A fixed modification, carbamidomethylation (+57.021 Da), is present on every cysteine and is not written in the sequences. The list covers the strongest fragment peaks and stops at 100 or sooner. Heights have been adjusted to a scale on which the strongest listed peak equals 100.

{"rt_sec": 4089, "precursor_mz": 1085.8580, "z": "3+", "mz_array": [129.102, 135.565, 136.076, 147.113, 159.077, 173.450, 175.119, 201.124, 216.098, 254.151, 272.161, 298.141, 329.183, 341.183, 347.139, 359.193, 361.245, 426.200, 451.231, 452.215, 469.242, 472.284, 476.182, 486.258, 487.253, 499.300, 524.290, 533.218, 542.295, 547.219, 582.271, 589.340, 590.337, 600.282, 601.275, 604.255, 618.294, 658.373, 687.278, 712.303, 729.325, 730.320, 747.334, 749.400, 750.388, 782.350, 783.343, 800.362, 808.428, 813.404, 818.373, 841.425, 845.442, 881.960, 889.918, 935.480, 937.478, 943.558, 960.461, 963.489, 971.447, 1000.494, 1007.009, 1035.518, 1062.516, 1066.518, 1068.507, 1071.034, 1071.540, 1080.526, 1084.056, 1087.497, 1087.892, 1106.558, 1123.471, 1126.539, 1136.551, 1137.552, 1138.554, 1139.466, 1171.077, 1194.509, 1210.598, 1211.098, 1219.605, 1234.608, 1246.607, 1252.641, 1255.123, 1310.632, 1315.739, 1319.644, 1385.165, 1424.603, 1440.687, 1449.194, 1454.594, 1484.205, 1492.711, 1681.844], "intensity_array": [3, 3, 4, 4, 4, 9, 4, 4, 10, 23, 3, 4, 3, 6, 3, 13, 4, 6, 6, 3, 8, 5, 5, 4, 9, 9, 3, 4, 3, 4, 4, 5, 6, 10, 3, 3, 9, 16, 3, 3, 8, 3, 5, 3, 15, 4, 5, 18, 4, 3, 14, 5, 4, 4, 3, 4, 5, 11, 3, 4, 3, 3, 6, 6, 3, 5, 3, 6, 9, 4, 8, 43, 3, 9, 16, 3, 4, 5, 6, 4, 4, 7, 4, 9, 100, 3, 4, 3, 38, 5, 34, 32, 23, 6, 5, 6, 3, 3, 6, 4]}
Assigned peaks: y1 +K (147.113); y3 +TI (361.245); y8 (943.558); y8++ (472.284); y11 +PQF (1315.739); y11++ (658.373); y14++ +AND (808.428); y15++ +F (881.960); y16++ +Y (963.489); y17++ +S (1007.009); y18++ +Q (1071.034); y19++ +A (1106.558); y20++ +E (1171.077); y21++ +P (1219.605); y22++ +A (1255.123); y23++ +E (1319.644); y24++ +M (1385.165); y25++ +Q (1449.194); y26++ +S (1492.711); b2 +GT (159.077); b3 +L (272.161); b4 +S (359.193); b5 +Q (487.253); b6 +M (618.294); b7 +E (747.334); b8 +A (818.373); y1-H2O (129.102); y18-NH3++ (1062.516); y21-H2O++ (1210.598); y21-NH3++ (1211.098); y22-NH3++ (1246.607); y23-H2O++ (1310.632); y25-NH3++ (1440.687); y26-NH3++ (1484.205); b3-H2O (254.151); b4-H2O (341.183); b5-H2O (469.242); b6-H2O (600.282); b7-H2O (729.325); b8-H2O (800.362); int(LS) (201.124); int(SQ) (216.098); int(EAP) (298.141); int(LSQ) (329.183); int(SQM) (347.139); int(PEAQ) (426.200); int(SQME) (476.182); imm Y (136.076); y18++ iso1 (1071.540)
Possible sequences: {"GTLSQMEAPEAQSYFANDPQFPSRLETIK": 0.99}
Calculated monoisotopic mass: 3254.5554 Da
Error: -1.0 ppm
Share of listed intensity explained: 65%
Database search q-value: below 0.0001
Precursor neutral mass: 3254.552 Da
Order not shown by the fragments: G1-T2, A16-D18, P19-F21, P22-E26, T27-I28

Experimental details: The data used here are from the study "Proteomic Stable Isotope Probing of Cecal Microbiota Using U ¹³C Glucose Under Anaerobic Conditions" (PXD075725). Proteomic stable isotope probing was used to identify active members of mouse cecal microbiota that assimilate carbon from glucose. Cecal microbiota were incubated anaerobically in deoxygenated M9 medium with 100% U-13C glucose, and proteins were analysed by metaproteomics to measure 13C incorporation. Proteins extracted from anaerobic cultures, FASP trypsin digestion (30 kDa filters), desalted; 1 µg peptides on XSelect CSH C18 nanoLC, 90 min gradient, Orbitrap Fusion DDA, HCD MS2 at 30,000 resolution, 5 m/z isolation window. Conditions of this sample: organism: mouse cecal microbiota; treatment: 100% U-13C glucose labelling; medium: deoxygenated M9 medium with 0.3 g/L sodium thioglycolate; setting: anaerobic incubation. The proteins underwent trypsin digestion. Data were collected with HCD fragmentation on Orbitrap Fusion Lumos.